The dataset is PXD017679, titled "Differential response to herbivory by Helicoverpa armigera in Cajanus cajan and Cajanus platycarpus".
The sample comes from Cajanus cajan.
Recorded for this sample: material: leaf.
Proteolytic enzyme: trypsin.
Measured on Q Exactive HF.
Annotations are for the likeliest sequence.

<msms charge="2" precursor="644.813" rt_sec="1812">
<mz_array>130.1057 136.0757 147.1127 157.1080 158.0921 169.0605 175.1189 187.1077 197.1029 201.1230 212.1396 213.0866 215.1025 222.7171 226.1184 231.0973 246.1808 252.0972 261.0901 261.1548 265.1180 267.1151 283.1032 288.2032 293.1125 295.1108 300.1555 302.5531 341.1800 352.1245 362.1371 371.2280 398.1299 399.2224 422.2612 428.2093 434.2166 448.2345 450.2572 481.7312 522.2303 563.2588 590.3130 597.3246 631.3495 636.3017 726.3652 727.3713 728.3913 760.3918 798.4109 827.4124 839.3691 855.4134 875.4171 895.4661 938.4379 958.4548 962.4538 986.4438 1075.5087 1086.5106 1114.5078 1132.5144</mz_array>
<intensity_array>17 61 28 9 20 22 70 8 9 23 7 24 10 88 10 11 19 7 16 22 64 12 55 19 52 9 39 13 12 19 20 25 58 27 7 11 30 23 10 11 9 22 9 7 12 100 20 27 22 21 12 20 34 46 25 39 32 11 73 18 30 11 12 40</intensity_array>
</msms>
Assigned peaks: 175.12 is y1, 434.22 is y3, 563.26 is y4, 839.37 is y6, 938.44 is y7, 1075.51 is y8, 1132.51 is y9, 450.26 is b4, 597.32 is b5, 726.37 is b6, 855.41 is b7, 428.21 is b7(2+), 986.44 is b8, 1114.51 is b9, 157.11 is y1-H2O, 158.09 is y1-NH3, 197.10 is b2-NH3, 422.26 is a4, 827.41 is a7, 958.45 is a8, 1086.51 is a9, 636.30 is p-NH3(2+)
ID: RGHVFEEMQR
Conf.: high, 99%
Monoisotopic mass: 1287.6142 Da
Intensity explained: 35%
Backbone bonds with an ion: 9 of 9
Order not fixed by the main ion series: none